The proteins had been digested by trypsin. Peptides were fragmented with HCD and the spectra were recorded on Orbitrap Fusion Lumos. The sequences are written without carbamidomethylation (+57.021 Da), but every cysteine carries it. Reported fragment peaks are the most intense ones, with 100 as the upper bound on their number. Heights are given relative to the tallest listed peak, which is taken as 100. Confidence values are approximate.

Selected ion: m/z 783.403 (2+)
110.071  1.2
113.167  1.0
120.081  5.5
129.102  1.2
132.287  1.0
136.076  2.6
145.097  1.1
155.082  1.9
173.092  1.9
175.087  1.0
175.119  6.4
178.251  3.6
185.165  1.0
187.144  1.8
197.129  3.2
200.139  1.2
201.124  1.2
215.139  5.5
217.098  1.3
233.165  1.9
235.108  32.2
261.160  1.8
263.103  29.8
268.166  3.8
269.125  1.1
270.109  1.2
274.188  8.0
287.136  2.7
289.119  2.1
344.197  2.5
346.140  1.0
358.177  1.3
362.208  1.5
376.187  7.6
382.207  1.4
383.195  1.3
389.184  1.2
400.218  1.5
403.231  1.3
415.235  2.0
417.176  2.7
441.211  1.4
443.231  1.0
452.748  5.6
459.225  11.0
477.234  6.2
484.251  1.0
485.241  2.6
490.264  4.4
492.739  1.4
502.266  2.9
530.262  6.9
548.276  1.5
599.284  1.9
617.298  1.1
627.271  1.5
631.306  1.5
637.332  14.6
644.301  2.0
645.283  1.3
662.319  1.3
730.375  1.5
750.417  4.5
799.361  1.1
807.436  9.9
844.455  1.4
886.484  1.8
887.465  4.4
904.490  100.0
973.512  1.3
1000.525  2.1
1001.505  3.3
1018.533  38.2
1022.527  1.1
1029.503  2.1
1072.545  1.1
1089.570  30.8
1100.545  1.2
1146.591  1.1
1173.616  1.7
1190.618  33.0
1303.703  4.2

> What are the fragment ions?
175.119 = y1 +R, 274.188 = y2 +V, 403.231 = y3 +E, 490.264 = y4 +S, 637.332 = y5 +F, 750.417 = y6 +I, 807.436 = y7 +G, 904.490 = y8 +P, 452.748 = y8++, 1018.533 = y9 +N, 1089.570 = y10 +A, 1190.618 = y11 +T, 1303.703 = y12 +L, 263.103 = b2 +DF, 376.187 = b3 +L, 477.234 = b4 +T, 548.276 = b5 +A, 662.319 = b6 +N, 886.484 = y8-H2O, 887.465 = y8-NH3, 1000.525 = y9-H2O, 1001.505 = y9-NH3, 1072.545 = y10-NH3, 358.177 = b3-H2O, 459.225 = b4-H2O, 530.262 = b5-H2O, 644.301 = b6-H2O, 645.283 = b6-NH3, 799.361 = b8-NH3, 235.108 = a2, 145.097 = int TA-CO, 155.082 = int PG, 173.092 = int TA, 187.144 = int LT-CO, 197.129 = int LT-H2O, 215.139 = int LT, 233.165 = int FL-CO, 261.160 = int FL, 268.166 = int PGI, 269.125 = int NPG, 287.136 = int TAN, 344.197 = int FLT-H2O, 362.208 = int FLT, 382.207 = int NPGI, 400.218 = int LTAN, 415.235 = int PGIF, 502.266 = int PGIFS, 631.306 = int PGIFSE, 120.081 = F immonium

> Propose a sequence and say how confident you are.
DFLTANPGIFSEVR (99%)

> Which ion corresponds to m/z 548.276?
m/z 548.276 corresponds to b5, i.e. the first 5 residues (DFLTA), charge 1+.

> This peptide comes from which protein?
Appr-1-p processing (Moth_0135, Q2RM65), residues 148 to 161 (shared; other genes: 1).